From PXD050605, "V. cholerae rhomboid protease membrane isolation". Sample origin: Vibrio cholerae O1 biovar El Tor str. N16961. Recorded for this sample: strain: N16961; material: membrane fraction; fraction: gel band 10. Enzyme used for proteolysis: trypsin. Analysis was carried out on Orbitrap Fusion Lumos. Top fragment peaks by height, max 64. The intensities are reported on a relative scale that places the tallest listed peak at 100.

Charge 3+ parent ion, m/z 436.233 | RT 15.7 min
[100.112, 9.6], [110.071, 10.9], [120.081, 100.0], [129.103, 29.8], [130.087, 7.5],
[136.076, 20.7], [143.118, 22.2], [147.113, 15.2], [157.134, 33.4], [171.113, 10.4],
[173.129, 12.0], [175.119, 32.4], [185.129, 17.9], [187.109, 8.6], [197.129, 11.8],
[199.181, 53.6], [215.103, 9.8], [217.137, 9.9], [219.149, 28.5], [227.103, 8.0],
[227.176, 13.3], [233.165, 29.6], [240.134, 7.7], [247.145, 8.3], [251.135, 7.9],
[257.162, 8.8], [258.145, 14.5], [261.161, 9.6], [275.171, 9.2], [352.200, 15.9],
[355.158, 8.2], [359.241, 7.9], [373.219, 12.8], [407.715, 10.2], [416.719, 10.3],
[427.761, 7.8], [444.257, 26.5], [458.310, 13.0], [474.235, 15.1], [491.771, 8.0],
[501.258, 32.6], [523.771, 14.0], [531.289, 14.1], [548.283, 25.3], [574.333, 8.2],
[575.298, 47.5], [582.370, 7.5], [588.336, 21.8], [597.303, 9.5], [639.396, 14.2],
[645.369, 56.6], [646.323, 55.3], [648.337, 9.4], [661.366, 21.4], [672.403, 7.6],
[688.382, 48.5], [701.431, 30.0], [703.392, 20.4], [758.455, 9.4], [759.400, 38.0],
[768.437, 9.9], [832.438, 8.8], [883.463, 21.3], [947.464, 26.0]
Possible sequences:
- IFVDEGPVM[+15.9949]KR, 99%
Modifications: oxidation on M9 | Elemental formula: C58H95N15O17S | Explained intensity: 29% | Cleavages seen: 6 of 10 | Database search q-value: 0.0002 | From protein: Large ribosomal subunit protein uL22 (rplV, Q9KNY9) | Protein positions: 74-84 | Protein's organism: Vibrio cholerae | Neutral mass: 1305.677 Da
Peak labels:
ion	m/z
imm F	120.081
y1+	175.119
a2+	233.165
b2+	261.161
y6++	352.200
y7-H2O++	407.715
y7++	416.719
y8++	474.235
y9-CH4SO++	491.771
y9++	523.771
y5-CH4SO+	582.370
y10++	597.303
y6-CH4SO+	639.396
y6+	703.392
y7-CH4SO+	768.437
y7+	832.438
y8-CH4SO+	883.463
y8+	947.464